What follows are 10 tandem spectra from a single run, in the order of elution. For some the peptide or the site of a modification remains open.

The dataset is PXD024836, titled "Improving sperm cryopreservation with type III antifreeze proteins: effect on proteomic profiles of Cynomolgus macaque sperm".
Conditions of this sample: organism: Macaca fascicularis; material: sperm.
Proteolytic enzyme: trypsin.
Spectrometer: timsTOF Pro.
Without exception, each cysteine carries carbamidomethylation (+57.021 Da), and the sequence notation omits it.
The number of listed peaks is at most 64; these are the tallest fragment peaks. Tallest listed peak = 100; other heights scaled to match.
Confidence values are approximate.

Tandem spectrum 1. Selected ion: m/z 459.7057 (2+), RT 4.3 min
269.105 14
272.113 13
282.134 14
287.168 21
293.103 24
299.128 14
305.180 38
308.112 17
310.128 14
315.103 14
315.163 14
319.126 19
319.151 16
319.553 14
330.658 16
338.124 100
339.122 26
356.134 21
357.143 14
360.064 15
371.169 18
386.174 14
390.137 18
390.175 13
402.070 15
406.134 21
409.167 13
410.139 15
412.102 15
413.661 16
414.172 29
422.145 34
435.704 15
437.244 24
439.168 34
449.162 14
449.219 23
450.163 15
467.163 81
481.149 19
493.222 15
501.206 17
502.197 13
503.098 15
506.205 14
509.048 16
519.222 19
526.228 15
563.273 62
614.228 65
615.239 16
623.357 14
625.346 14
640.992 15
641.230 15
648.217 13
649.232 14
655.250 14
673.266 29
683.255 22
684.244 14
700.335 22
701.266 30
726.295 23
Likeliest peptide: SMHE[-18.0106]FSAK - 0.85
Modifications: dehydration on E4
Calculated mass: 917.4065 Da
Marked peaks: {"287.168": "y3-H2O", "305.180": "y3", "338.124": "b3-H2O", "356.134": "b3", "439.168": "a4", "449.162": "b4-H2O", "467.163": "b4", "563.273": "y5", "614.228": "b5", "673.266": "a6", "683.255": "b6-H2O", "700.335": "y6", "701.266": "b6"}

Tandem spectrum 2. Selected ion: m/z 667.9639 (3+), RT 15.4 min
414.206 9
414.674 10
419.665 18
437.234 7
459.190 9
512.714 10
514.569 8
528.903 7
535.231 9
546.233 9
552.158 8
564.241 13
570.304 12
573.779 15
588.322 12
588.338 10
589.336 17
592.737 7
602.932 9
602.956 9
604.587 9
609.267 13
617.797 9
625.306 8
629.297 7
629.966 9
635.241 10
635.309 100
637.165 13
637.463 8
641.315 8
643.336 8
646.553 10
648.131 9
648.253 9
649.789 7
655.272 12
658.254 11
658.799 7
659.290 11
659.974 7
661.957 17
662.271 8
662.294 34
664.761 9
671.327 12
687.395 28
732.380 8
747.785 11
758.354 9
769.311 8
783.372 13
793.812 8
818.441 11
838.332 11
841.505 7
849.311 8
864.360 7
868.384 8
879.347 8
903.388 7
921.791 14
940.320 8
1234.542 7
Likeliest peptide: RGPS[+79.9663]GPHSPACMVPAATTK - 0.70 / RGPSGPHS[+79.9663]PACMVPAATTK - 0.10
Marked peaks (top candidate): {"419.665": "b8-H2O++", "437.234": "b5-H3PO4", "512.714": "b10++", "573.779": "y11++", "588.338": "y6", "592.737": "b11++", "609.267": "b12-H3PO4++", "635.309": "precursor-H3PO4+++", "658.254": "b12++", "658.799": "b13-H3PO4++", "661.957": "precursor-H2O+++", "662.294": "precursor-NH3+++", "671.327": "b7-H3PO4", "687.395": "y7", "758.354": "b8-H3PO4", "769.311": "b7", "818.441": "y8", "838.332": "b8-H2O"}

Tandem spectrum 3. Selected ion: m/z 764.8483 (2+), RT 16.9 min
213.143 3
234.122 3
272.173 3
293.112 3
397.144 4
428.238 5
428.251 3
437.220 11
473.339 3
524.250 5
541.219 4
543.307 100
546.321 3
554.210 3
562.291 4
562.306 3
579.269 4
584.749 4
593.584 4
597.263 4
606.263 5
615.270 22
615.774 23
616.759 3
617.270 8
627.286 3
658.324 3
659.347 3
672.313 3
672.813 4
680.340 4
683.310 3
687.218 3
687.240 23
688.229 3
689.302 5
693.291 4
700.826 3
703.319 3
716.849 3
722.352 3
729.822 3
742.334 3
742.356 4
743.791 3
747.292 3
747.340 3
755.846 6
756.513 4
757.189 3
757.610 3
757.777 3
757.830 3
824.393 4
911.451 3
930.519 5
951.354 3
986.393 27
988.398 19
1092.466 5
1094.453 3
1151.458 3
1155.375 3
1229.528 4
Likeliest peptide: not identified

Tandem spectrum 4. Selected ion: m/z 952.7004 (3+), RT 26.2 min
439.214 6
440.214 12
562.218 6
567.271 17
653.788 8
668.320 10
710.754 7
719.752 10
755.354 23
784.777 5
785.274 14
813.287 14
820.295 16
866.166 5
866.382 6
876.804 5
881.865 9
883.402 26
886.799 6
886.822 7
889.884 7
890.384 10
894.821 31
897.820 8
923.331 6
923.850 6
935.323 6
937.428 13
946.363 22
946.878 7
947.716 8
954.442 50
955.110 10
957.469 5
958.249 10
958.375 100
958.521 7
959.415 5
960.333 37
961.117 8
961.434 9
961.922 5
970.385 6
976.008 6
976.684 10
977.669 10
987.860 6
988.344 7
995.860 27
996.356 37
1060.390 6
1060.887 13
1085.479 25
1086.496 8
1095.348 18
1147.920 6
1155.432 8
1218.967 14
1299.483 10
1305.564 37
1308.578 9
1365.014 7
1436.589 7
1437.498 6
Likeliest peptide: none found

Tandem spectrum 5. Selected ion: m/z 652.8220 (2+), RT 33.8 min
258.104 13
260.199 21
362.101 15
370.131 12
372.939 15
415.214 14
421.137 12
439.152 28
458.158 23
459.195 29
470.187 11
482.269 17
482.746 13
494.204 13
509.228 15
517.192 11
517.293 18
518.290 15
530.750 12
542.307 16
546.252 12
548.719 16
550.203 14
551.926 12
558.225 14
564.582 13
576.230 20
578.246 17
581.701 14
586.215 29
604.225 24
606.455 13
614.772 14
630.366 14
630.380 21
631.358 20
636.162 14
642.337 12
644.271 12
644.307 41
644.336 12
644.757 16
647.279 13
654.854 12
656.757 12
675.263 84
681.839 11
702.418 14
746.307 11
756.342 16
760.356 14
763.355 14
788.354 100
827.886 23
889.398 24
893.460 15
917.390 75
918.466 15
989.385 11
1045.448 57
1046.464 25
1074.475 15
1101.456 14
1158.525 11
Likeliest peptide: QD[-18.0106]GSSFALEQLK - 0.35 / QDGSS[-18.0106]FALEQLK - 0.25 / QDGS[-18.0106]SFALEQLK - 0.25
Marked peaks (top candidate): {"258.104": "int. EQ", "260.199": "y2", "370.131": "b4", "439.152": "b5-H2O", "517.293": "y4", "586.215": "b6-H2O", "604.225": "b6", "630.380": "y5", "644.307": "precursor-NH3++", "675.263": "b7", "760.356": "a8", "788.354": "b8", "889.398": "a9", "917.390": "b9", "918.466": "y8-NH3", "1045.448": "b10", "1158.525": "b11"}

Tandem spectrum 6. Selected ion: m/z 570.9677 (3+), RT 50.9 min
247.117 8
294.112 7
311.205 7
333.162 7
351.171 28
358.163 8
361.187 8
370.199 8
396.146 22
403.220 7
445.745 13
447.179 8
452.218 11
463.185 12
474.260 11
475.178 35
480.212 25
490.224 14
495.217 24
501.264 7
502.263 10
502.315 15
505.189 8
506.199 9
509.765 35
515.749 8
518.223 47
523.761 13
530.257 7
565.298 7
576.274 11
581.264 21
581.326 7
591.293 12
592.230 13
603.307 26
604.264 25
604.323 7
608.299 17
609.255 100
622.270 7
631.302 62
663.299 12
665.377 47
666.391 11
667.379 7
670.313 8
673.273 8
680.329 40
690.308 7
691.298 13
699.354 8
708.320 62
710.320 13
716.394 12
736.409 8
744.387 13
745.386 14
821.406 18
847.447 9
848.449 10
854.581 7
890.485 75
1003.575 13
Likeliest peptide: NVHEEVIAT[-18.0106]AYEIIK - 0.90
Modifications: dehydration on T9
Calculated mass: 1709.8988 Da
Marked peaks: {"333.162": "b3-H2O", "351.171": "b3", "396.146": "int. HEE", "445.745": "y8++", "447.179": "int. T[-18.0106]AYE", "452.218": "a4", "463.185": "b4-NH3", "480.212": "b4", "502.315": "y4", "523.761": "b10++", "565.298": "precursor-NH3+++", "592.230": "b5-NH3", "609.255": "b5", "665.377": "y5", "680.329": "a6", "690.308": "b6-H2O", "691.298": "b6-NH3", "708.320": "b6", "736.409": "y6", "821.406": "b7", "890.485": "y8", "1003.575": "y9"}

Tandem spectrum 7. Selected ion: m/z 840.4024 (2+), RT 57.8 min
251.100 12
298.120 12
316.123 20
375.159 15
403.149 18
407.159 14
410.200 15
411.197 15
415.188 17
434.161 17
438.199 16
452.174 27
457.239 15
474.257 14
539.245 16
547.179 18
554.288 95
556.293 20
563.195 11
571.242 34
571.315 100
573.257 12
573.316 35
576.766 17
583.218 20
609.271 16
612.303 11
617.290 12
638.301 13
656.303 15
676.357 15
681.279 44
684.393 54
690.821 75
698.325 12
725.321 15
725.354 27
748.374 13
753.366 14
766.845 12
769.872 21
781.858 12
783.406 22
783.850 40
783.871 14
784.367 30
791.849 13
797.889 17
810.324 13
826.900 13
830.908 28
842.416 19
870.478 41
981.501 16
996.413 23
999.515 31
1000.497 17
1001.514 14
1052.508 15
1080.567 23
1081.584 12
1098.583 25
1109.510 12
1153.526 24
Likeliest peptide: N[-17.0265]SSYFVEWIPNNVK - 0.30
Marked peaks: {"410.200": "int. YFV", "457.239": "y4-NH3", "474.257": "y4", "539.245": "int. YFVE", "554.288": "y5-NH3", "571.315": "y5", "681.279": "b6", "684.393": "y6", "748.374": "y12++", "810.324": "b7", "870.478": "y7", "981.501": "y8-H2O", "996.413": "b8", "999.515": "y8", "1080.567": "y9-H2O", "1098.583": "y9"}

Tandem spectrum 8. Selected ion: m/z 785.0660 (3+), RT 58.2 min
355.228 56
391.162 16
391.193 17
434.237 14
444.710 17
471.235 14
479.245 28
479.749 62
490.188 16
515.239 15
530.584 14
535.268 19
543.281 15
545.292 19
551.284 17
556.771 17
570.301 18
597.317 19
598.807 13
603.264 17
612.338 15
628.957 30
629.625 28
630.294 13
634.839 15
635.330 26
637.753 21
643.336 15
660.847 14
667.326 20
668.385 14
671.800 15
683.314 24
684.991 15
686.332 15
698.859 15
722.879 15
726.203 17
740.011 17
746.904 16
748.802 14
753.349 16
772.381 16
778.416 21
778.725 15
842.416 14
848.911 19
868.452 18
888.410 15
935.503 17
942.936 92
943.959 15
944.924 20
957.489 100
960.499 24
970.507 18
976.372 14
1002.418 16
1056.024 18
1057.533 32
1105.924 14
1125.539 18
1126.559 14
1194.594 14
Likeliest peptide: no reliable match

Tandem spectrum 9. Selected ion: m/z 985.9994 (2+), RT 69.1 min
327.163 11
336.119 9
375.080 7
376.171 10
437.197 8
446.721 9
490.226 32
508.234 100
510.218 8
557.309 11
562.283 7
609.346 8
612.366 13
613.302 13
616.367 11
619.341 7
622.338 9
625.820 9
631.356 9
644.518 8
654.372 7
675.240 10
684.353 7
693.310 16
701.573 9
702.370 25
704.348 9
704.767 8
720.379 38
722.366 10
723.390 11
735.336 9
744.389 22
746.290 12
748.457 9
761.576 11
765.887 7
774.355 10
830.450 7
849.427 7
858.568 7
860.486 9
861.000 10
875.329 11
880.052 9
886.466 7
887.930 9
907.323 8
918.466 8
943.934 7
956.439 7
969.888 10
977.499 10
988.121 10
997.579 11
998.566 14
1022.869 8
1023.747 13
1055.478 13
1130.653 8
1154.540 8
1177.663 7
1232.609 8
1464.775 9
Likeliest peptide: TLLQTYPVVSM[+15.9949]TLPQTY - 0.55
Marked peaks: {"490.226": "y4-H2O", "508.234": "y4", "702.370": "b6-H2O", "704.348": "y6-H2O", "720.379": "b6", "722.366": "y6", "956.439": "y8", "977.499": "precursor-NH3++", "997.579": "b9-H2O", "998.566": "b9-NH3", "1232.609": "b11-NH3"}

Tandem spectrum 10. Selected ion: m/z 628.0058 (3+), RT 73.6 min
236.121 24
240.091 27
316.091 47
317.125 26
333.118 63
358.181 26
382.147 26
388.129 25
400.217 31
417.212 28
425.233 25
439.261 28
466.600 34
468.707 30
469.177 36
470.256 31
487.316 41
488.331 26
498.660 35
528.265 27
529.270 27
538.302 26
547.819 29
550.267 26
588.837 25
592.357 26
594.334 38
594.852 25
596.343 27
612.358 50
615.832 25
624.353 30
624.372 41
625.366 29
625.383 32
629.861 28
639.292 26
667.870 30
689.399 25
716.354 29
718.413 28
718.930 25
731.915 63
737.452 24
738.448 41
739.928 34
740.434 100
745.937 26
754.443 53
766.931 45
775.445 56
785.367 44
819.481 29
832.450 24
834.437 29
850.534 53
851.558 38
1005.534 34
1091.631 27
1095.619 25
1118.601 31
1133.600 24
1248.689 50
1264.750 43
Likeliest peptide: SNMATLK[+43.0058]DQLIHNLLK - 0.35
Marked peaks: {"316.091": "b3-NH3", "317.125": "int. NMA", "333.118": "b3", "417.212": "int. MATL", "470.256": "int. DQLI", "487.316": "y4", "538.302": "y9-H2O++", "624.353": "y10-NH3++", "624.372": "y5", "689.399": "y11++", "737.452": "y6", "739.928": "y12++", "766.931": "y13-NH3++", "775.445": "y13++", "832.450": "y14-NH3++", "850.534": "y7"}